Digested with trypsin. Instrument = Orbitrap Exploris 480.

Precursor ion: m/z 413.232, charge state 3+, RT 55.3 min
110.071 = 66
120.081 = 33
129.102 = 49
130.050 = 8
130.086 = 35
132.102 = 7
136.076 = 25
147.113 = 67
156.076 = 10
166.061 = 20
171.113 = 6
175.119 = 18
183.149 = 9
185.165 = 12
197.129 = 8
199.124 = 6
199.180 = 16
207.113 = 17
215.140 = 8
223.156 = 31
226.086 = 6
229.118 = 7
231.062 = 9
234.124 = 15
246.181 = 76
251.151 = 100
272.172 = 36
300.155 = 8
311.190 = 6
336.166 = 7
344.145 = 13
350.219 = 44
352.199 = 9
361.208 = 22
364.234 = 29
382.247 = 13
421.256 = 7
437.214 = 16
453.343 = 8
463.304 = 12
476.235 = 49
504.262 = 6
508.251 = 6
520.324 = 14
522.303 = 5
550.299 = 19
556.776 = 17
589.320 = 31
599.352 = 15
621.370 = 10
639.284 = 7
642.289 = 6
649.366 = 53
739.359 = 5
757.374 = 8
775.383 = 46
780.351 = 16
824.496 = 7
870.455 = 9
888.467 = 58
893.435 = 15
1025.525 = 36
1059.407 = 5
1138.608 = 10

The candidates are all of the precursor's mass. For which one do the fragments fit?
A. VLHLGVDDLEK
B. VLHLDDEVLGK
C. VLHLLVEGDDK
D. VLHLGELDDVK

Choose D, VLHLGELDDVK. Counting the matched b and y ions gives 9 for A, 7 for B, 7 for C and 13 for D.

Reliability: 99%
Peaks accounted for: y1 (147.11) | y2 (246.18) | y3 (361.21) | y4 (476.24) | y5 (589.32) | y7 (775.38) | y8 (888.47) | y9 (1025.53) | y10 (1138.61) | b3 (350.22) | b4 (463.30) | b5 (520.32) | b6 (649.37) | y1-H2O (129.10) | y1-NH3 (130.09) | y7-H2O (757.37) | y8-H2O (870.46) | y9-H2O^2 (504.26) | a2 (185.17) | a6 (621.37) | LG internal (171.11) | LH-CO internal (223.16) | LD internal (229.12) | DD internal (231.06) | LH internal (251.15) | LGE internal (300.16) | LDD internal (344.15) | LHL internal (364.23) | LHLG internal (421.26) | HLGE internal (437.21) | imm(H) (110.07)